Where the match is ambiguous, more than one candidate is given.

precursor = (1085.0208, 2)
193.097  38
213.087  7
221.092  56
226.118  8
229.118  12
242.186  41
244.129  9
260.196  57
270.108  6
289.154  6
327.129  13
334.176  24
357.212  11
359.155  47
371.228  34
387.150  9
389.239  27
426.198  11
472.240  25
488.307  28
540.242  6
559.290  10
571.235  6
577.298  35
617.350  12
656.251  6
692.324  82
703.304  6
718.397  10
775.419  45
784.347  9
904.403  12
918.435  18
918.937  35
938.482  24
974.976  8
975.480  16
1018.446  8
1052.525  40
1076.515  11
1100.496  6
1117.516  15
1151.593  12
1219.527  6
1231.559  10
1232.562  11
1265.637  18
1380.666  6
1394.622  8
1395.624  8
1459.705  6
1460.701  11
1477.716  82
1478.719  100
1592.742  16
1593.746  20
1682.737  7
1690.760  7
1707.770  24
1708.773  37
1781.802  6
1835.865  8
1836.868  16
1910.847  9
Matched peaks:
- 193.097: a2
- 213.087: DP internal
- 221.092: b2
- 229.118: EV internal
- 242.186: y2-H2O
- 244.129: KD internal
- 260.196: y2
- 327.129: PDN internal
- 334.176: b3
- 357.212: IKD internal
- 359.155: KDD internal
- 371.228: y3-H2O
- 389.239: y3
- 426.198: PDNV internal
- 472.240: IKDD internal
- 488.307: y4
- 540.242: PDNVN internal
- 559.290: b5-H2O
- 577.298: b5
- 617.350: y5
- 692.324: b6
- 703.304: PDNVNY internal
- 718.397: y6
- 775.419: y7
- 904.403: b8
- 918.435: y16²⁺
- 918.937: y16²⁺ M+1
- 938.482: y8
- 974.976: y17²⁺
- 975.480: y17²⁺ M+1
- 1018.446: b9
- 1052.525: y9
- 1076.515: precursor-NH3²⁺
- 1100.496: b10-NH3
- 1117.516: b10
- 1151.593: y10
- 1231.559: b11
- 1232.562: b11 M+1
- 1265.637: y11
- 1380.666: y12
- 1394.622: b12
- 1395.624: b12 M+1
- 1459.705: y13-H2O
- 1460.701: y13-NH3
- 1477.716: y13
- 1478.719: y13 M+1
- 1592.742: y14
- 1593.746: y14 M+1
- 1707.770: y15
- 1708.773: y15 M+1
- 1835.865: y16
- 1836.868: y16 M+1
Peptide matches:
1. GYIKDDPDNVNYGTEVELK (very strong, 99%)
Explained intensity: 94% | Bond coverage: 16 of 18 | Protein: Basic membrane protein family protein (COPRO5265_0859, B5Y8V0) | Residues: 68-86 | Organism: Coprothermobacter proteolyticus | Observed mass: 2168.027 Da

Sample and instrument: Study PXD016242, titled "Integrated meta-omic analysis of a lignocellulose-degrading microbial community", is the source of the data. Recorded for this sample: organism: SEM1b microbial consortium (Ruminiclostridium thermocellum, Coprothermobacter proteolyticus, Methanothermobacter thermautotrophicus and others); material: cells from culture; medium: spruce cellulose medium; time: 13 h. Protein digestion was performed with trypsin. Fragment spectra were generated by HCD and measured on Q Exactive.